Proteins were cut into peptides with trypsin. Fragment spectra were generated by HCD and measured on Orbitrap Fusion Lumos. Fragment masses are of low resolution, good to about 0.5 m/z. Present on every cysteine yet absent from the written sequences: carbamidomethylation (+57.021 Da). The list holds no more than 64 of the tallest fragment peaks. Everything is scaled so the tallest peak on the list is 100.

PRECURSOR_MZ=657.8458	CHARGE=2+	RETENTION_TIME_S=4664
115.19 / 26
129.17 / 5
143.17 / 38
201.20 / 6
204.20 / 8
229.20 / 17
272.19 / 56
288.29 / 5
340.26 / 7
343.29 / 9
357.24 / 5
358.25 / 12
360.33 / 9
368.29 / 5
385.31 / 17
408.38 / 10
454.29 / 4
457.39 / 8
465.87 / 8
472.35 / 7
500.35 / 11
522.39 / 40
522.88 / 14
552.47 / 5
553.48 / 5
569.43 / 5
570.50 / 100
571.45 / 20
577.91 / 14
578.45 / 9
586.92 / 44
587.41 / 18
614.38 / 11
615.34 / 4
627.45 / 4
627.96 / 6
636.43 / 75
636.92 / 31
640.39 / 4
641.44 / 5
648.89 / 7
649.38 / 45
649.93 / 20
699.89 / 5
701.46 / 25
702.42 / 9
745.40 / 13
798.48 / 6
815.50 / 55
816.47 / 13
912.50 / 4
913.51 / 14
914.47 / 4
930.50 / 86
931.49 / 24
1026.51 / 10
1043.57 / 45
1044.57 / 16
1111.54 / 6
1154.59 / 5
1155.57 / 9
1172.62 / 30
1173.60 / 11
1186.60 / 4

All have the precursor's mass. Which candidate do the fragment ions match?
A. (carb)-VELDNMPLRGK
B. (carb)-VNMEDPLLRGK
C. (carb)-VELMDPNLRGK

A, (carb)-VELDNMPLRGK. Ion matches (b and y): 19 for A, 7 for B and 13 for C.

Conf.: 85%
Labelled peaks: 204.20 y2 | 360.33 y3 | 570.50 y5 | 701.46 y6 | 815.50 y7 | 408.38 y7²⁺ | 930.50 y8 | 465.87 y8²⁺ | 1043.57 y9 | 522.39 y9²⁺ | 1172.62 y10 | 586.92 y10²⁺ | 143.17 b1 | 272.19 b2 | 385.31 b3 | 500.35 b4 | 614.38 b5 | 745.40 b6 | 1111.54 b9 | 129.17 y1-H2O | 343.29 y3-NH3 | 552.47 y5-H2O | 553.48 y5-NH3 | 798.48 y7-NH3 | 912.50 y8-H2O | 913.51 y8-NH3 | 1026.51 y9-NH3 | 1154.59 y10-H2O | 1155.57 y10-NH3 | 577.91 y10-H2O²⁺ | 115.19 a1 | 357.24 a3 | 472.35 a4 | 648.89 p-H2O²⁺ | 571.45 y5 M+1 | 615.34 b5 M+1 | 702.42 y6 M+1 | 816.47 y7 M+1 | 914.47 y8-NH3 M+1 | 931.49 y8 M+1 | 1044.57 y9 M+1 | 1173.60 y10 M+1